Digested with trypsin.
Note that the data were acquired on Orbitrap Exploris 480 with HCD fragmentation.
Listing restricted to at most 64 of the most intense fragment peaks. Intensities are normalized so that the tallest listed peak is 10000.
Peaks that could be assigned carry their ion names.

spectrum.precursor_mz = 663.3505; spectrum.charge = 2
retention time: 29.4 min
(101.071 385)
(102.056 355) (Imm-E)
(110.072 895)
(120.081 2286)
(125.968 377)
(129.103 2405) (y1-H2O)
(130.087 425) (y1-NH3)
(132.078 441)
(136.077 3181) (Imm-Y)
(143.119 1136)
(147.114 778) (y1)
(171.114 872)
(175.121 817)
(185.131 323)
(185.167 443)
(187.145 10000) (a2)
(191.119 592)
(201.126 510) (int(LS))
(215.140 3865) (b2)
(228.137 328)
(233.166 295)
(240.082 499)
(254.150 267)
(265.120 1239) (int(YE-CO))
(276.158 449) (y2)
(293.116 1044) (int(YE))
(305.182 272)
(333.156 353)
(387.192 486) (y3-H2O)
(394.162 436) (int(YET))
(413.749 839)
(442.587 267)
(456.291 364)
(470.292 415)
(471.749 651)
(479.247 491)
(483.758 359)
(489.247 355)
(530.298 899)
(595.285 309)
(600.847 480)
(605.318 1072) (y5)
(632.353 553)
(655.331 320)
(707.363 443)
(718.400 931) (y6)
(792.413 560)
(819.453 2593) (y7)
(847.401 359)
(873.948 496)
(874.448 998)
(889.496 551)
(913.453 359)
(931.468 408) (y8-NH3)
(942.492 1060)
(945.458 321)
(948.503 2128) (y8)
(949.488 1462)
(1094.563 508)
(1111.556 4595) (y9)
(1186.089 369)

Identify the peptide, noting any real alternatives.
TLYETLSLEEK, 99%

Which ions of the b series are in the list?
b2.

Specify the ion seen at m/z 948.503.
The peak at m/z 948.503 belongs to y8, i.e. the last 8 residues (ETLSLEEK), charge 1+.

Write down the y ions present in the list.
y1, y2, y5, y6, y7, y8 and y9.